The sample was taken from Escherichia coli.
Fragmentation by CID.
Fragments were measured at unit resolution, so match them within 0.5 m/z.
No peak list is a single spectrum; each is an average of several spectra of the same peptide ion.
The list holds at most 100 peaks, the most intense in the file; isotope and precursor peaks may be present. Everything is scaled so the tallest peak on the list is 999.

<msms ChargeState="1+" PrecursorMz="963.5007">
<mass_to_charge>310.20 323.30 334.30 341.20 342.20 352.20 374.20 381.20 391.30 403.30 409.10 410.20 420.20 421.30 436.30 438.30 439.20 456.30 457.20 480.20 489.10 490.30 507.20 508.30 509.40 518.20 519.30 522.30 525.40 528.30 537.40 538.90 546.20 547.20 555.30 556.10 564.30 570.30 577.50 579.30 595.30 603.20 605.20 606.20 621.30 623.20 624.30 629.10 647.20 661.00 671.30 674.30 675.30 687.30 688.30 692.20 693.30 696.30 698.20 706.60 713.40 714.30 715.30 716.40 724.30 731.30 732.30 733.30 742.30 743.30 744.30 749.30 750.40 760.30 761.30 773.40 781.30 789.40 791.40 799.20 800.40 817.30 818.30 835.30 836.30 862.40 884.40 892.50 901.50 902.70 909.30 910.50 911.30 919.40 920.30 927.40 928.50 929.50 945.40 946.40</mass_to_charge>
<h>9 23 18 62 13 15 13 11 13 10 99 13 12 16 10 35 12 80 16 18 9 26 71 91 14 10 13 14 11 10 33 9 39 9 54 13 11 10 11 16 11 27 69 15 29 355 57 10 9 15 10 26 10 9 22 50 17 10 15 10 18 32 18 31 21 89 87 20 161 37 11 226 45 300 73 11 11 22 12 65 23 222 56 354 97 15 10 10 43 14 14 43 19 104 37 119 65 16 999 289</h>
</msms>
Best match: TIGHVDHGK (confidence 0.99)
Modifications: none | Molecular formula: C41H66N14O13 | Calculated mass: 962.4934 Da | Order taken from the database: T1-I2, G3-H4
Peak labels: 409.10 b4 | 410.20 b4+i | 456.30 y4 | 457.20 y4+i | 508.30 b5 | 509.40 b5+i | 623.20 b6 | 624.30 b6+i | 731.30 y7-H2O | 742.30 b7-H2O | 743.30 b7-H2O+i | 749.30 y7 | 750.40 y7+i | 760.30 b7 | 761.30 b7+i | 817.30 b8 | 818.30 b8+i | 945.40 precursor-H2O